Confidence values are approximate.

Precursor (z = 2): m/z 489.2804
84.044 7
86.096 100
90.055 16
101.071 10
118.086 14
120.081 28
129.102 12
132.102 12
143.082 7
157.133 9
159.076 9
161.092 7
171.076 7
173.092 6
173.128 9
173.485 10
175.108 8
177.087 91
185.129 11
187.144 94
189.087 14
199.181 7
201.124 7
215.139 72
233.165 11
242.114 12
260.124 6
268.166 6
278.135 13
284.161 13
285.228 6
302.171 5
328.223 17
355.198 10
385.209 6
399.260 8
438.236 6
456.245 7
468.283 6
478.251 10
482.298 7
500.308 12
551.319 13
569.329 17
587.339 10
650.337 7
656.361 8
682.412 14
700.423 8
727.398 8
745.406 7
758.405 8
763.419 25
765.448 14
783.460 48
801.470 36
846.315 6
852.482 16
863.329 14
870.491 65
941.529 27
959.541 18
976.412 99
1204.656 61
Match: TLIATSLTSA (prob. 99%)
Chemical formula: C42H76N10O16
Calculated monoisotopic mass: 976.5441 Da
Matched intensity: 62%
Bond coverage: 8 of 9
Taxon: Homo sapiens
Order not shown by the fragments: T1-L2
Annotation:
ion	m/z
y1	90.055
y2	177.087
y3	278.135
y5	478.251
y7	650.337
y8	763.419
b2	215.139
b3	328.223
b4	399.260
b5	500.308
b6	587.339
b7	700.423
b8	801.470
y2-H2O	159.076
y3-H2O	260.124
y8-H2O	745.406
b5-H2O	482.298
b6-H2O	569.329
b7-H2O	682.412
b8-H2O	783.460
b9-H2O	870.491
a2	187.144
int IA-CO	157.133
int TS-CO	161.092
int TS-H2O	171.076
int AT	173.092
int SL-CO	173.128
int IA	185.129
int TS	189.087
int SL	201.124
int TSL-H2O	284.161
int TSL	302.171
L/I immonium	86.096

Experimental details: Taxon: Homo sapiens. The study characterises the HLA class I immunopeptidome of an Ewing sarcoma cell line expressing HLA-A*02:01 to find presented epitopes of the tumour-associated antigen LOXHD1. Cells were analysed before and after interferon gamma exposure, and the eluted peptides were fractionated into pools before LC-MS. Conditions of this sample: run type: fraction series; strain: SK-N-MC expressing HLA-A*02:01; material: cells; health: Ewing sarcoma; treatment: untreated; extract: HLA class I peptides (bb7.2 immunoprecipitation); fraction: 10. Proteolytic digestion was not part of the sample preparation. Instrument of acquisition: Orbitrap Fusion.